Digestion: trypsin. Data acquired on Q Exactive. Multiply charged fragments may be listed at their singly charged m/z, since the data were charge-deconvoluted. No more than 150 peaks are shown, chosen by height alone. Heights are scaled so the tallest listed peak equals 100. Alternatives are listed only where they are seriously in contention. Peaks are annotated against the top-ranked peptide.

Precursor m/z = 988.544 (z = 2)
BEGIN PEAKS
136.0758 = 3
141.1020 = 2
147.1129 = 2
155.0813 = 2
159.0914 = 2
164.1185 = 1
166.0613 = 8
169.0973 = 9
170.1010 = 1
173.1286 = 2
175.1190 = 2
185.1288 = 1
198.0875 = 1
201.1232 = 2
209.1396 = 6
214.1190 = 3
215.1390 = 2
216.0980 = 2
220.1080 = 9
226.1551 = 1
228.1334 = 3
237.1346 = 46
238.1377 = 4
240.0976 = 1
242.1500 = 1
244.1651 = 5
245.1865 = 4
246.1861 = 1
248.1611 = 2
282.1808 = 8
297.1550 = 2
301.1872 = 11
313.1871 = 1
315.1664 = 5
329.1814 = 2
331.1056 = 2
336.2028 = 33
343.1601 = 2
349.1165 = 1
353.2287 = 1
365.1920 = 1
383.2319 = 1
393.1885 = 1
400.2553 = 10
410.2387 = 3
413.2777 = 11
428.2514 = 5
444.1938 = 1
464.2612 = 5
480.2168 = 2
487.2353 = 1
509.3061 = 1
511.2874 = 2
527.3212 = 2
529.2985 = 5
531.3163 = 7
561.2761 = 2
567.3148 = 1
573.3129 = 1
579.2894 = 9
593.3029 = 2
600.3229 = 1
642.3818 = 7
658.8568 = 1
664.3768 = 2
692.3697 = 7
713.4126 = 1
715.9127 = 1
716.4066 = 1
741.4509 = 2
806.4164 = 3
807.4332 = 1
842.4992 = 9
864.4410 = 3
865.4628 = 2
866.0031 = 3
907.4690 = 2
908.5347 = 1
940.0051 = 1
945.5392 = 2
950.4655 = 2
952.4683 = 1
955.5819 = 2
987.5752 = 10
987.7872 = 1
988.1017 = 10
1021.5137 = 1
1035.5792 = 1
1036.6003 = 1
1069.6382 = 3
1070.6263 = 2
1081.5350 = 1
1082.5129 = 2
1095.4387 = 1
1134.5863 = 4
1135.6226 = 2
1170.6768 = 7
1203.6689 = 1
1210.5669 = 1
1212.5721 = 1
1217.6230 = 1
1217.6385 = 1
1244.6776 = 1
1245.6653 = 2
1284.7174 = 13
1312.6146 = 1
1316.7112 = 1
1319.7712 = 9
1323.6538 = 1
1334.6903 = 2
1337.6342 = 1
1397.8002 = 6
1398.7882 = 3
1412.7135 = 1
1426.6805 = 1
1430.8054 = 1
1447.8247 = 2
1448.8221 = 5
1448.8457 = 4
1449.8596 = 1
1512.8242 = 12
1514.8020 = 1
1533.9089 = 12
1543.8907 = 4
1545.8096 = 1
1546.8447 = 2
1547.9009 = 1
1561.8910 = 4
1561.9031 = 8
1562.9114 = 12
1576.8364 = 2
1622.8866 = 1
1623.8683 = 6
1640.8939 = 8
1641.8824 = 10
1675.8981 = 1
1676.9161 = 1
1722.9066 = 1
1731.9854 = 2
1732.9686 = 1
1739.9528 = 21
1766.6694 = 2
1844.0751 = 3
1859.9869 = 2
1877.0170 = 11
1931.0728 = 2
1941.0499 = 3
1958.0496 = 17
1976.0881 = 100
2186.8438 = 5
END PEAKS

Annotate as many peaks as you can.
y1	147.1129
GP internal	155.0813
TV-CO internal	173.1286
NT-H2O internal	198.0875
TV internal	201.1232
a2	209.1396
IT internal	215.1390
NT internal	216.0980
y2-H2O	226.1551
VQ internal	228.1334
b2	237.1346
b2 13C	238.1377
y2	244.1651
y3	301.1872
LNT internal	329.1814
b3	336.2028
VQD internal	343.1601
HVQ internal	365.1920
y4-NH3	383.2319
y4	400.2553
NITV internal	428.2514
b4	464.2612
HVQD internal	480.2168
y5-H2O	511.2874
y5	529.2985
b5-H2O	561.2761
b5	579.2894
y6	642.3818
b12-H2O++	658.8568
a6	664.3768
b6	692.3697
y7	741.4509
b7	806.4164
y8	842.4992
b8	907.4690
y9	955.5819
b9	1021.5137
b10	1134.5863
y11	1170.6768
b11-H2O	1217.6230
y12	1284.7174
y13	1397.8002
y14	1512.8242
b14	1576.8364
y15-H2O	1622.8866
y15-NH3	1623.8683
y15	1640.8939
b15	1675.8981
y16	1739.9528
y17-NH3	1859.9869
y17	1877.0170
prec	1976.0881

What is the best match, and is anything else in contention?
VHVQDLNTNITVLEVGPK (99%)

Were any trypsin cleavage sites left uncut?
It has none.